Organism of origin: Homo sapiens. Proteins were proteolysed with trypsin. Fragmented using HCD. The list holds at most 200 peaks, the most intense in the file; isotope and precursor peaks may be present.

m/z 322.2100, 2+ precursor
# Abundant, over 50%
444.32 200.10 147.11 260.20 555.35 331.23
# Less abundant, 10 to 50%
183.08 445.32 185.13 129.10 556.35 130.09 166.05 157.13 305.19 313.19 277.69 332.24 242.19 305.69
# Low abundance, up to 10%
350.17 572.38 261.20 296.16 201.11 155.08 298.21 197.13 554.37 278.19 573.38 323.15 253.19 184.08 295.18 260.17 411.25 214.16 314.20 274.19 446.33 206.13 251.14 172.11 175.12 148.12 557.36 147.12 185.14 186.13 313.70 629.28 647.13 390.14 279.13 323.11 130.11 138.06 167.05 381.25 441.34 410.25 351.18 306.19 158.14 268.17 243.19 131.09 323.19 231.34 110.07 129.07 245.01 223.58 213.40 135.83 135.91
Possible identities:
1. AQIALK	about even
2. AQLALK	about even
I/L variants: identical fragment masses.
Peaks accounted for for the first candidate:
mz,ion
129.10,y1-H2O
130.09,y1-NH3
130.11,y1-H2O M+1
131.09,y1-NH3 M+1
147.11,y1
148.12,y1 M+1
157.13,internal IA-CO
158.14,internal IA-CO M+1
172.11,a2
183.08,b2-NH3
184.08,b2-NH3 M+1
185.13,internal IA
186.13,internal IA M+1
200.10,b2
201.11,b2 M+1
242.19,y2-H2O
243.19,y2-H2O M+1
260.20,y2
261.20,y2 M+1
295.18,b3-H2O
296.16,b3-NH3
298.21,internal IAL
313.19,b3
313.70,prec-NH3++
331.23,y3
332.24,y3 M+1
444.32,y4
445.32,y4 M+1
446.33,y4 M+2
555.35,y5-NH3
556.35,y5-NH3 M+1
557.36,y5-NH3 M+2
572.38,y5
573.38,y5 M+1